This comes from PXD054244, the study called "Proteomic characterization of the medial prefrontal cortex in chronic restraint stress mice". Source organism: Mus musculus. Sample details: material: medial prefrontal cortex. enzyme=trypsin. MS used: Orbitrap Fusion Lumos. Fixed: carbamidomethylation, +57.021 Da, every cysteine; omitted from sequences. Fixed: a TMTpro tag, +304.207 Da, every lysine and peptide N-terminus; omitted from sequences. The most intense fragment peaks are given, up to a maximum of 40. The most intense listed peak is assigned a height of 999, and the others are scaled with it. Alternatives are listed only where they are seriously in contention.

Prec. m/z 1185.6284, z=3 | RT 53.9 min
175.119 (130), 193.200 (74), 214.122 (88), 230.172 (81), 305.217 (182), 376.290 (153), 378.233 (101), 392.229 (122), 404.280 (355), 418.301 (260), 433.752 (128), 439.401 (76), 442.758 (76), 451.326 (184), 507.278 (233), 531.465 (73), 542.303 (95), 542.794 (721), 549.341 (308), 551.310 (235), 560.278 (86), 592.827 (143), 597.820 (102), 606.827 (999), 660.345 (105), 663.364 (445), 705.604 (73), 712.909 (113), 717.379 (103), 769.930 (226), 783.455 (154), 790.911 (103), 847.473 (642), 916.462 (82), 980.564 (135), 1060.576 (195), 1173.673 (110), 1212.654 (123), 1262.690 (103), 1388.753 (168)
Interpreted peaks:
- 175.119: y1
- 305.217: whole tag
- 392.229: b4++
- 418.301: b1
- 433.752: b5-H2O++
- 442.758: b5++
- 507.278: b6++
- 542.794: b7++
- 549.341: b2
- 560.278: int. PGELY
- 597.820: b8-H2O++
- 606.827: b8++
- 663.364: b9++
- 712.909: b10++
- 769.930: b11++
- 783.455: b4
- 847.473: y7
- 1060.576: y9
- 1173.673: y10
- 1212.654: b8
- 1262.690: y23-H2O++
- 1388.753: y12
Ranked matches:
1. IMPHTEAQIVNVETGELTNLNVPGELYIR (90%)
Mods: only the fixed ones | Chemical formula: C151[13C]7H257N39[15N]2O49S | Mass error: -4.0 ppm | Bond coverage: 15 of 28 | Protein match: Medium-chain acyl-CoA ligase ACSF2, mitochondrial (Acsf2, Q8VCW8) | Precursor neutral mass: 3553.863 Da | Order not shown by the fragments: P3-H4, V12-L17, T18-N19, N21-V22, P23-I28